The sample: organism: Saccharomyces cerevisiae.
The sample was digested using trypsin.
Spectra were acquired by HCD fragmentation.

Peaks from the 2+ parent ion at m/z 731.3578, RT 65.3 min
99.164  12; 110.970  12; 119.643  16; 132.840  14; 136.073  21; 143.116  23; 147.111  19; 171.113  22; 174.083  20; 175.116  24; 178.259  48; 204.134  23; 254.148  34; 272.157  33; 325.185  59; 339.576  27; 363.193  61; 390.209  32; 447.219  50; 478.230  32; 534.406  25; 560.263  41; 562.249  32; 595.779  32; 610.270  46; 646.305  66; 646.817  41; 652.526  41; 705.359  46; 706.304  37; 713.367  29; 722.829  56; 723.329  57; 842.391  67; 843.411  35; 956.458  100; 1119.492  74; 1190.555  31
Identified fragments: 956.458: y8, 646.305: y11^2, 363.193: y3, 325.185: b4-18, 705.359: y6, 560.263: y9^2, 254.148: b3-18, 272.157: b3, 478.230: y4, 595.779: y10^2, 1190.555: y10, 175.116: y1, 143.116: a2, 171.113: b2, 136.073: immonium Y
Best match: GLTAYNHNIDTSR (confidence 99%)
Calculated monoisotopic mass: 1460.7008 Da; Error: +0.2 ppm; Bond coverage: 8 of 12; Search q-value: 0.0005; Peptide ends: one end was not made by the enzyme; Order not fixed by the main ion series: G1-L2, N6-H7, N8-I9, T11-S12